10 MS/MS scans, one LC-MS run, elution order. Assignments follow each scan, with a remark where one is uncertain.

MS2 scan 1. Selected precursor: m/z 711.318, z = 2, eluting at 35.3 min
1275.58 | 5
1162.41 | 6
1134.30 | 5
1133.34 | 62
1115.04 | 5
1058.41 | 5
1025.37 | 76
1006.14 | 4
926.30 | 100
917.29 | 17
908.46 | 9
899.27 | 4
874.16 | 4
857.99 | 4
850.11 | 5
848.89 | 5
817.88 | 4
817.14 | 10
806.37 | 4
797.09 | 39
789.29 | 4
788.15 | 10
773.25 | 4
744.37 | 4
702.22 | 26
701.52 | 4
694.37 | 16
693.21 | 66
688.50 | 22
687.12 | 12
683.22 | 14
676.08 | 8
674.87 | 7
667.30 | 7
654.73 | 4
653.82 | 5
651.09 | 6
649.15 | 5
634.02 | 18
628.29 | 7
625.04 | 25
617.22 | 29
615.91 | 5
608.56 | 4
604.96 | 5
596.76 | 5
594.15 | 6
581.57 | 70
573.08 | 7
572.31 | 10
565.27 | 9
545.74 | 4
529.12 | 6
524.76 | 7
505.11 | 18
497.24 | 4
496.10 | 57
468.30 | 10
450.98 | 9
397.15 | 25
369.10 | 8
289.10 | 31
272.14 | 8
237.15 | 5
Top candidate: STAHVEYETDNR
Confidence: 0.99
Molecular formula: C58H88N18O24
Fragment ions: 289.10 -> y2, 369.10 -> a4, 397.15 -> b4, 496.10 -> b5, 497.24 -> b5 13C, 505.11 -> y4, 581.57 -> y9++, 617.22 -> y10++ or y5-NH3, 625.04 -> b6, 634.02 -> y5, 702.22 -> p-H2O++, 788.15 -> b7, 789.29 -> b7 13C, 797.09 -> y6, 899.27 -> b8-H2O, 917.29 -> b8, 926.30 -> y7, 1025.37 -> y8, 1133.34 -> b10, 1134.30 -> b10 13C, 1162.41 -> y9

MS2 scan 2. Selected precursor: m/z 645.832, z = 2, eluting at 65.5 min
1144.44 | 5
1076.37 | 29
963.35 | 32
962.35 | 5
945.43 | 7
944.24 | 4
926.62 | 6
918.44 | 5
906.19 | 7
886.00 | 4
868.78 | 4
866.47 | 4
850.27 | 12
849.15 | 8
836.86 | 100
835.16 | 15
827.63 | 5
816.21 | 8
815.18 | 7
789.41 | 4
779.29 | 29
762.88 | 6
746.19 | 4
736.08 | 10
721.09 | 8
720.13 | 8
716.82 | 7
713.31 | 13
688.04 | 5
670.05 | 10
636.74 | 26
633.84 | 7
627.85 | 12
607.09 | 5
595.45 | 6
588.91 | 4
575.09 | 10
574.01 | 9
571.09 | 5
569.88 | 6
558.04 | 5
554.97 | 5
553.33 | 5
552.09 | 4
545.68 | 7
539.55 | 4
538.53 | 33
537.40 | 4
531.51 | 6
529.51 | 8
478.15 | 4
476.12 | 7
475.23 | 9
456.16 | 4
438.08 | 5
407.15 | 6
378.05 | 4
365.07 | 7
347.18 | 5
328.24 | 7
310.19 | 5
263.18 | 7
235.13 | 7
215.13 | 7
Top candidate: MTLEQLVQDGR as its M+1 isotope
Confidence: 0.50
Also possible: KGAAGGM[Oxidation]AAAGREK, probability 0.15
The fragments do not clearly separate these candidates.
Fragment ions under the best match: 328.24 -> b3-H2O, 347.18 -> y3, 475.23 -> b4 or y4, 574.01 -> y5

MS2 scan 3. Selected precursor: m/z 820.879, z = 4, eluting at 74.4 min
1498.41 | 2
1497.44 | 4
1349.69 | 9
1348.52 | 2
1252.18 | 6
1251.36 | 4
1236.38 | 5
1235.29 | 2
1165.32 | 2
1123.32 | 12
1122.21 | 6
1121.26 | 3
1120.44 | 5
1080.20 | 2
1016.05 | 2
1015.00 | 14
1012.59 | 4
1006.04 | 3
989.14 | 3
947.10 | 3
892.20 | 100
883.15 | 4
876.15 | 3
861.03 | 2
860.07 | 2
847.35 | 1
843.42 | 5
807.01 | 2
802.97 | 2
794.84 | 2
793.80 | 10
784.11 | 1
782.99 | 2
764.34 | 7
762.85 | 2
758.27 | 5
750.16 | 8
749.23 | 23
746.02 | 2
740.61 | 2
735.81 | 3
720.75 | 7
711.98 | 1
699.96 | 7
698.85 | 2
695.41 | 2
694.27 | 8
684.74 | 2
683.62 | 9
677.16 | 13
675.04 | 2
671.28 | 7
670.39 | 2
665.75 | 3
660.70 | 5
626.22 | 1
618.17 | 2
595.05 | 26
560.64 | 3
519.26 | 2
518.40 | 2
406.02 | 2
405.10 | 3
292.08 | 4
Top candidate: MIYSHEVEMM[Oxidation]C[Nethylmaleimide]PVAQGANHGPAPIPEEAK as its M+3 isotope
Confidence: 0.70
Also possible: MIYSHEVEM[Oxidation]MC[Nethylmaleimide]PVAQGANHGPAPIPEEAK as its M+3 isotope, probability 0.10; M[Oxidation]IYSHEVEMMC[Nethylmaleimide]PVAQGANHGPAPIPEEAK as its M+3 isotope, probability 0.05
Same sequence; the site is what is uncertain.
Fragment ions under the best match: 595.05 -> y18+++, 694.27 -> y14++, 749.23 -> y15-H2O++, 793.80 -> y16++, 892.20 -> y18++, 1015.00 -> b27-H2O+++, 1120.44 -> b9, 1121.26 -> b9 13C

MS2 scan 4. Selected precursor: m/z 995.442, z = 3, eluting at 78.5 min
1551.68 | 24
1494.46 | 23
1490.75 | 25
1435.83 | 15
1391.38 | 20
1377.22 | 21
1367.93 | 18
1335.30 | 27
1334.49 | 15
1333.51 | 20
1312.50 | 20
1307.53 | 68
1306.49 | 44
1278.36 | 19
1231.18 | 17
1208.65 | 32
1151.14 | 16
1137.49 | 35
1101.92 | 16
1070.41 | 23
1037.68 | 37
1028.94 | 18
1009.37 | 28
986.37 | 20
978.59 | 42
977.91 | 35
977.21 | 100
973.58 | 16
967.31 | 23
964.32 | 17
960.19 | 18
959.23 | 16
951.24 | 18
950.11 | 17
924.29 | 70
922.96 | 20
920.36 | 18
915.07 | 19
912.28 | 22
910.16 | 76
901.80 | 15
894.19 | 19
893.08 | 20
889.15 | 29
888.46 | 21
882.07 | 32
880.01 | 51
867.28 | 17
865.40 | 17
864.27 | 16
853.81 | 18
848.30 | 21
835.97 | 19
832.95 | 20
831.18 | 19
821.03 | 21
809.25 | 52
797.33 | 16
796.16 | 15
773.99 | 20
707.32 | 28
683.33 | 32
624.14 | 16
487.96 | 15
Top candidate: WEGDGN[Deamidated]GHC[Nethylmaleimide]PVLVGTQAQVQEEYEGR
Confidence: 0.85
Molecular formula: C127H186N36O46S
Fragment ions: 487.96 -> b4, 797.33 -> y14++, 853.81 -> y15++, 880.01 -> b16-H2O++, 889.15 -> b16++, 910.16 -> y7, 924.29 -> b17++, 1009.37 -> y8, 1028.94 -> b19-H2O++, 1037.68 -> b19++, 1101.92 -> b20++, 1137.49 -> y9, 1208.65 -> y10, 1231.18 -> b22++, 1278.36 -> b11, 1306.49 -> y23++, 1312.50 -> b23++, 1335.30 -> y24++, 1377.22 -> b24++, 1391.38 -> b12, 1490.75 -> b13, 1494.46 -> y13

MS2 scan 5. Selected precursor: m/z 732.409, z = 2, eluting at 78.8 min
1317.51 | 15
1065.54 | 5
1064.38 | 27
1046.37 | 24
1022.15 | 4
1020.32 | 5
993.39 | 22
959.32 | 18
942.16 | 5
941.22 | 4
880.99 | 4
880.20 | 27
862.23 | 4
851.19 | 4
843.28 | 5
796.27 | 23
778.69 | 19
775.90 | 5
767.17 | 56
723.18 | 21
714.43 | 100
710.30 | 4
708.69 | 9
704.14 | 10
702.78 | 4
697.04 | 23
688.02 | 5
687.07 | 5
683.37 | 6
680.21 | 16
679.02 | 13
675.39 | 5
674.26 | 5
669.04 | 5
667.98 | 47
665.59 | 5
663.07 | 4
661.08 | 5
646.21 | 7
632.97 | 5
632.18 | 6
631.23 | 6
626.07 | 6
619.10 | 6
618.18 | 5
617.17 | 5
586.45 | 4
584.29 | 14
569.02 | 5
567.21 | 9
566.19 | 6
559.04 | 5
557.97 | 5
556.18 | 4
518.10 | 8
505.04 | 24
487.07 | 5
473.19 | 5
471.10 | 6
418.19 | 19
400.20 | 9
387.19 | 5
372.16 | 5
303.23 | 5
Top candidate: TANIALIVYSN[Deamidated]GVK
Confidence: 0.98
Molecular formula: C66H110N16O21
Fragment ions: 372.16 -> a4, 418.19 -> y4, 471.10 -> b5, 487.07 -> y5-H2O, 505.04 -> y5, 556.18 -> a6, 566.19 -> b6-H2O, 567.21 -> b6-NH3, 584.29 -> b6, 646.21 -> y12++, 667.98 -> y6, 669.04 -> y6 13C, 680.21 -> b7-NH3, 723.18 -> p-H2O++, 767.17 -> y7, 796.27 -> b8, 862.23 -> y8-H2O, 880.20 -> y8, 959.32 -> b9, 993.39 -> y9, 1046.37 -> b10, 1064.38 -> y10, 1065.54 -> y10 13C, 1317.51 -> b13

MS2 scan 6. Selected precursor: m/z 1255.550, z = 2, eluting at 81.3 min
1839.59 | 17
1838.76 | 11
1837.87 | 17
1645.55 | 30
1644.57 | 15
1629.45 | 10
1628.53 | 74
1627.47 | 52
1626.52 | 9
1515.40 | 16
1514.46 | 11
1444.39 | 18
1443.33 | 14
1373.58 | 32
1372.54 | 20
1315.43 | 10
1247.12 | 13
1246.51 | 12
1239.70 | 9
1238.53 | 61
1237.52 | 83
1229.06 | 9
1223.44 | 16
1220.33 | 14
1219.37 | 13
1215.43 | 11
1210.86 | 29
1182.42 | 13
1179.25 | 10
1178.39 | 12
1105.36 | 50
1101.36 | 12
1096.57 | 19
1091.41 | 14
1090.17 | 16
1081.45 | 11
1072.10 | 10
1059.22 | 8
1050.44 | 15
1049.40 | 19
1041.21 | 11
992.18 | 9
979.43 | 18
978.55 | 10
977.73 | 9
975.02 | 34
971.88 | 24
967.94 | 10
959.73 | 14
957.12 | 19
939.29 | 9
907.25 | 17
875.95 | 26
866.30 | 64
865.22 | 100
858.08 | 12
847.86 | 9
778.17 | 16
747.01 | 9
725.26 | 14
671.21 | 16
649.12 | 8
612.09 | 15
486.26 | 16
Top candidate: QGDQYSC[Nethylmaleimide]MVGHEALPMNFTQK as its M+1 isotope
Confidence: 0.95
Molecular formula: C107H161N29O35S3
Fragment ions: 865.22 -> y7, 866.30 -> y7 13C, 907.25 -> b7, 978.55 -> y8, 1049.40 -> y9, 1050.44 -> y9 13C, 1105.36 -> y18++, 1178.39 -> y10, 1179.25 -> y10 13C, 1315.43 -> y11, 1372.54 -> y12, 1443.33 -> b12-NH3, 1514.46 -> b13-NH3, 1626.52 -> b14-H2O, 1627.47 -> b14-NH3, 1644.57 -> b14

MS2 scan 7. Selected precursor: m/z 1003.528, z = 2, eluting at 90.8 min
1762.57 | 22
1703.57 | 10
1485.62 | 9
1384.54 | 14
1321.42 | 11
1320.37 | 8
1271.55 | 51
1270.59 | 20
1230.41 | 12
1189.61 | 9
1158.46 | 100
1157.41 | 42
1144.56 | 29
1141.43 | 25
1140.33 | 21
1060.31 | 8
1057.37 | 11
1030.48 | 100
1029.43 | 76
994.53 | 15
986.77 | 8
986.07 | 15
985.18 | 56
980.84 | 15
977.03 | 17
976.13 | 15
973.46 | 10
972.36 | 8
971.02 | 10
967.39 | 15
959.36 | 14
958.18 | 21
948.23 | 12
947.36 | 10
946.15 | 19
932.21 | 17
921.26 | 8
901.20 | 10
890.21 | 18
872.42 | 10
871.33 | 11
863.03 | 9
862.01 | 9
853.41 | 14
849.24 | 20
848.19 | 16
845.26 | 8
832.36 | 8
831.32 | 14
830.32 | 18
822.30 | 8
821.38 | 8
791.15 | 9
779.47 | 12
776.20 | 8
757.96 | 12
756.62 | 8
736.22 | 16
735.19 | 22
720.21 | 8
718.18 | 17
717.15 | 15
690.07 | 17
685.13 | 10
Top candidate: YVEETLIQPTFVFGHPK as its M+1 isotope
Confidence: 0.95
Molecular formula: C96H141N21O26
Fragment ions: 717.15 -> b6-H2O, 735.19 -> b6, 830.32 -> b7-H2O, 848.19 -> b7, 932.21 -> y8, 958.18 -> b8-H2O, 1029.43 -> y9, 1140.33 -> y10-NH3, 1157.41 -> y10, 1270.59 -> y11, 1321.42 -> b11

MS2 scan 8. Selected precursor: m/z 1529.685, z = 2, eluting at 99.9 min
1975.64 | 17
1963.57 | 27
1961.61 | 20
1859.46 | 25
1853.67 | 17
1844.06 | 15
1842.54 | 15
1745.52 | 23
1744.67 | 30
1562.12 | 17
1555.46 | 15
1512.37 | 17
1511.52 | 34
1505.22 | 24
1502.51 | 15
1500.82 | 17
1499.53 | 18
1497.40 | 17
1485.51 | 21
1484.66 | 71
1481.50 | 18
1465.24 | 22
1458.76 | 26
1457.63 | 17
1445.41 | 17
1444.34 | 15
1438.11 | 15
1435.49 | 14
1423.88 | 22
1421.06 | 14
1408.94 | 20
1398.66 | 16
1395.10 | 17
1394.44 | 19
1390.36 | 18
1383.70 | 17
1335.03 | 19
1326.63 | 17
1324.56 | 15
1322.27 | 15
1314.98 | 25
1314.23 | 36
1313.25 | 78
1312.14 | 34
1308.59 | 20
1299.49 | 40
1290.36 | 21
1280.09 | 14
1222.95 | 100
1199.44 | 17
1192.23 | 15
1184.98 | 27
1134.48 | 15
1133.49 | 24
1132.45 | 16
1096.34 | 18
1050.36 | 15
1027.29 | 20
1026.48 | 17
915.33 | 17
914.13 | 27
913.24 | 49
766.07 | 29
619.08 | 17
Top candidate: GIASMHC[Nethylmaleimide]SANTDMNGENTAIFFGLSGTGK as its M+2 isotope
Confidence: 0.50
Also possible: GIASMHC[Nethylmaleimide]SANTDMN[Deamidated]GENTAIFFGLSGTGK as its M+1 isotope, probability 0.05; GIASMHC[Nethylmaleimide]SAN[Deamidated]TDMNGENTAIFFGLSGTGK as its M+1 isotope, probability 0.05
The extra dalton could be deamidation or an isotope peak.
Fragment ions under the best match: 619.08 -> y7, 766.07 -> y8, 913.24 -> y9, 914.13 -> y9 13C, 1026.48 -> y10, 1299.49 -> y24++, 1313.25 -> b12, 1314.23 -> b12 13C, 1444.34 -> b13, 1445.41 -> b13 13C, 1481.50 -> y15-NH3

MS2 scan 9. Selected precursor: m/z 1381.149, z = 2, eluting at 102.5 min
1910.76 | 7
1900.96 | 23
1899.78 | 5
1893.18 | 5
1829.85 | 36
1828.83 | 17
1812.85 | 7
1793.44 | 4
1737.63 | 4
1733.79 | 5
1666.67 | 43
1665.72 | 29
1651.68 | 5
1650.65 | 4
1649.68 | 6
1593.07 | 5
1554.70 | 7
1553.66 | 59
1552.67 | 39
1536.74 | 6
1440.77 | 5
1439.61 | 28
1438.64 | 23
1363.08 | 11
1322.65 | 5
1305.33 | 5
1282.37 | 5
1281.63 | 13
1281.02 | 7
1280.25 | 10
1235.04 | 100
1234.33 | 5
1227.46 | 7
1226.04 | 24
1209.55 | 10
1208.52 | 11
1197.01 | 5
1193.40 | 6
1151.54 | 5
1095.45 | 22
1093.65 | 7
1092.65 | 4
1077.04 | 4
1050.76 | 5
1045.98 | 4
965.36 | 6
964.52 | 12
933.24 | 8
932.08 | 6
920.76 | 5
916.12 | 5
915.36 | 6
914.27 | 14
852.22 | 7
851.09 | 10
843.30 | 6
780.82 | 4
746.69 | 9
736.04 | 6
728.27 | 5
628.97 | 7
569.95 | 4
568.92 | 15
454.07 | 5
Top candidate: EYPEGAVDAYIN[Deamidated]GTSTQIDYTDPIK
Confidence: 0.50
Also possible: EYPEGAVDAYINGTSTQ[Deamidated]IDYTDPIK, probability 0.30; EYPEGAVDAYINGTSTQIDYTDPIK as its M+1 isotope, probability 0.10
The extra dalton could be deamidation or an isotope peak.
Fragment ions under the best match: 728.27 -> b7-H2O, 843.30 -> b8-H2O, 851.09 -> y7, 852.22 -> y7 13C, 914.27 -> b9-H2O, 915.36 -> b9-H2O 13C, 964.52 -> y8, 965.36 -> y8 13C, 1092.65 -> y9, 1093.65 -> y20++, 1095.45 -> b10, 1193.40 -> y10, 1208.52 -> b11, 1209.55 -> b11 13C, 1226.04 -> y23-H2O++, 1235.04 -> y23++, 1438.64 -> y13, 1536.74 -> y14-NH3, 1553.66 -> y14, 1554.70 -> y14 13C, 1649.68 -> y15-NH3, 1650.65 -> y15-NH3 13C, 1651.68 -> b16-H2O, 1666.67 -> y15, 1812.85 -> y16-NH3, 1829.85 -> y16, 1900.96 -> y17, 1910.76 -> b18

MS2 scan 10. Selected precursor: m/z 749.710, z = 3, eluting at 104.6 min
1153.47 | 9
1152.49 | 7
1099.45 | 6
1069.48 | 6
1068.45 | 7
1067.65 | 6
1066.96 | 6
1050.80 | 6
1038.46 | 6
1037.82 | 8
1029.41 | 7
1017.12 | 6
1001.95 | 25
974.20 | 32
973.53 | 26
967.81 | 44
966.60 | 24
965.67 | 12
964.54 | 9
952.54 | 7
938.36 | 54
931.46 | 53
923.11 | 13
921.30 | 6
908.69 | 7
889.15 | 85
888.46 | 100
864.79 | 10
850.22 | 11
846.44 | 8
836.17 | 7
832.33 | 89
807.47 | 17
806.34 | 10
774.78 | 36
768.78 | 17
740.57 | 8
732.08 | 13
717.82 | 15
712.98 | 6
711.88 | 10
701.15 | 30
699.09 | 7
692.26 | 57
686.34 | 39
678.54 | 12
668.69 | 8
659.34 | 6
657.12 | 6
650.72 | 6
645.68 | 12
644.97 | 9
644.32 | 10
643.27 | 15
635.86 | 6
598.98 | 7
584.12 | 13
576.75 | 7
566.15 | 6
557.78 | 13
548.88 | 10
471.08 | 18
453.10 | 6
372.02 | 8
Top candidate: TAQAVLDFN[Deamidated]GSGLSIMEISHR
Confidence: 0.80
Fragment ions: 372.02 -> b4, 471.08 -> b5, 701.15 -> y13++, 774.78 -> y14++, 832.33 -> y15++, 846.44 -> b8, 889.15 -> y16++, 938.36 -> y17++, 974.20 -> y18++, 1037.82 -> y19++, 1067.65 -> y9-H2O

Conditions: enzyme=trypsin. Acquisition details: instrument Orbitrap Fusion Lumos, fragmentation CID. Low-resolution MS/MS; allow 0.5 m/z on fragment masses.